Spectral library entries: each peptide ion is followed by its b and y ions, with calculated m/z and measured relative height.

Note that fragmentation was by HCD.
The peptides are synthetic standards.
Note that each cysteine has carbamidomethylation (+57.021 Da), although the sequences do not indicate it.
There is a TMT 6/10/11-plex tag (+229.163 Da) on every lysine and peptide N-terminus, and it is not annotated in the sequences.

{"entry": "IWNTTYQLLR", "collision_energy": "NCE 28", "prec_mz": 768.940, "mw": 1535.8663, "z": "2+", "mz_array": [175.119,288.203,343.254,401.287,529.346,643.377,692.409,744.424,793.457,845.472,894.504,1008.535,1136.594,1194.627,1249.678,1362.762], "intensity_array": [56,4,100,6,25,11,5,12,11,18,11,36,21,87,19,21], "label": ["y1","y2","b1","y3","y4","b3","y5","b4","y6","b5","y7","b6","b7","y9","b8","b9"]}

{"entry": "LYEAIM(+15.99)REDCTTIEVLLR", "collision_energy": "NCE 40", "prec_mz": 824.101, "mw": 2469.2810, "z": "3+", "mz_array": [175.119,288.203,343.254,401.287,500.355,506.318,629.398,635.360,683.847,706.397,742.482,752.893,819.481,843.530,944.578,985.974,1104.608,1148.592,1219.635,1348.678], "intensity_array": [100,13,76,11,37,22,18,58,4,73,14,8,34,22,18,7,49,5,14,10], "label": ["y1","y2","b1","y3","y4","b2","y5","b3","b9++","b4","y6","y12++","b5","y7","y8","b14++","y9","b17++","y10","y11"]}

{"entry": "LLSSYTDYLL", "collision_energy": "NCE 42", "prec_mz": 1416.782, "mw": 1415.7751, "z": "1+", "mz_array": [343.254,456.338,543.370,630.402,793.466,894.513,1009.540], "intensity_array": [100,44,33,15,4,2,8], "label": ["b1","b2","b3","b4","b5","b6","b7"]}

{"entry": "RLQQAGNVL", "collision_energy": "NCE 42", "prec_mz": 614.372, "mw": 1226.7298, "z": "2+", "mz_array": [132.102,231.170,378.240,386.271,413.758,442.269,499.291,499.355,548.825,627.414,755.473,883.531,997.574], "intensity_array": [7,10,11,10,14,33,100,5,6,6,6,18,29], "label": ["y1","y2","b4++","b1","b5++","b6++","b7++","b2","b8++","b3","b4","b6","b7"]}

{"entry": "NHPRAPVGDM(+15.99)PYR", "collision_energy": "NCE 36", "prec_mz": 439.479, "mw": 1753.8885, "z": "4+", "mz_array": [175.119,218.121,241.140,245.480,269.159,291.639,301.510,334.533,338.182,344.213,353.540,367.717,391.882,403.235,435.235,451.762,481.272,501.296,529.806,578.325,582.270,587.320,754.319], "intensity_array": [28,8,6,3,11,1,5,2,14,21,2,16,9,23,82,5,20,8,19,2,3,100,2], "label": ["y1","y3++","b2++","b4+++","b5+++","y4++","b6+++","b7+++","y2","b1","b8+++","b4++","b9+++","b5++","y3","b6++","b2","b7++","b8++","b3","y4","b9++","y6"]}

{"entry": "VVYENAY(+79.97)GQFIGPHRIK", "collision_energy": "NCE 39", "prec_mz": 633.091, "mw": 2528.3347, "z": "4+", "mz_array": [312.870,323.234,329.239,376.276,391.764,428.307,440.290,461.280,468.801,489.360,525.343,591.370,598.877,645.461,662.906,691.417,720.413,812.932,834.456,848.450,879.573,905.493,936.594,1049.678], "intensity_array": [1,2,45,24,2,97,23,2,100,12,56,68,70,2,15,82,53,17,28,5,2,14,6,1], "label": ["y6+++","y3++","b1","y1","y4++","b2","y5++","y10+++","y6++","y2","y7++","b3","y8++","y3","y9++","y10++","b4","y11++","b5","y12++","y5","b6","y6","y7"]}

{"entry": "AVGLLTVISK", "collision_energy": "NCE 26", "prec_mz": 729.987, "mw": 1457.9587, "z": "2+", "mz_array": [301.207,376.276,400.276,457.297,463.308,570.381,576.392,579.887,675.460,683.465,776.508,784.513,883.581,889.592,996.665,1059.698,1083.698,1158.766], "intensity_array": [56,39,79,17,82,71,90,6,46,90,100,51,58,58,49,77,22,50], "label": ["b1","y1","b2","b3","y2","b4","y3","y9++","y4","b5","y5","b6","b7","y6","b8","y8","b9","y9"]}

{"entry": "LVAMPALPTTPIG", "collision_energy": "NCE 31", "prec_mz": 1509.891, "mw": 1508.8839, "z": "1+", "mz_array": [286.176,343.254,387.224,442.323,513.360,585.324,644.400,698.408,741.453,812.490,866.498,925.574,997.539,1123.675,1224.722], "intensity_array": [11,15,3,26,66,14,100,3,6,62,6,70,1,4,6], "label": ["y3","b1","y4","b2","b3","y6","b4","y7","b5","b6","y9","b7","y10","b9","b10"]}

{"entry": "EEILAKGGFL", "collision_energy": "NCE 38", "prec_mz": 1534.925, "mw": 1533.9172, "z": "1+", "mz_array": [359.213,488.255,601.339,714.424,750.471,785.461,821.508,934.592,1047.676,1142.719,1176.719,1199.740,1256.761,1403.830], "intensity_array": [23,100,77,74,32,41,30,16,7,25,6,11,10,5], "label": ["b1","b2","b3","b4","y5","b5","y6","y7","y8","b6","y9","b7","b8","b9"]}

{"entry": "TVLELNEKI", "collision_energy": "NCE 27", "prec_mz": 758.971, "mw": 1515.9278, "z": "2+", "mz_array": [331.218,430.286,489.360,543.370,618.402,672.413,693.424,732.445,785.497,845.529,899.540,974.572,1028.583,1087.656,1186.724], "intensity_array": [48,52,41,43,14,54,100,32,29,40,8,28,24,34,22], "label": ["b1","b2","y2","b3","y3","b4","b8++","y4","b5","y5","b6","y6","b7","y7","y8"]}